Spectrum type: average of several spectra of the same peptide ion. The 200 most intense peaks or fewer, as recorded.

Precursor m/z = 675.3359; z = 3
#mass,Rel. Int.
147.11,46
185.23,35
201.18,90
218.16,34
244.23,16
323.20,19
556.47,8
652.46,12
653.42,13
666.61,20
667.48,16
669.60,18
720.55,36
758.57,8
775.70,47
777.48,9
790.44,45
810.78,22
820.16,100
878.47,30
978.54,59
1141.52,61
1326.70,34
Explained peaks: 147.11 y1 +K, 218.16 y2 +A, 790.44 y8, 978.54 y10 +TS, 1141.52 y11 +Y, 1326.70 y13 +GK, 720.55 y14²⁺ +L, 820.16 y16²⁺ +AQ, 201.18 y2-NH3, 666.61 b13-H2O²⁺, 669.60 precursor-H2O³⁺
Best candidate: ANSLAQLGKYTSDGEAAEAK
Certainty: 0.90
Mods: none
Formula: C85H138N24O33
Calculated monoisotopic mass: 2022.9858 Da

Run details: Sampled organism(s): Zea mays. The technique used to fragment the peptides was HCD. The fragment scans are low resolution (about ±0.5 m/z).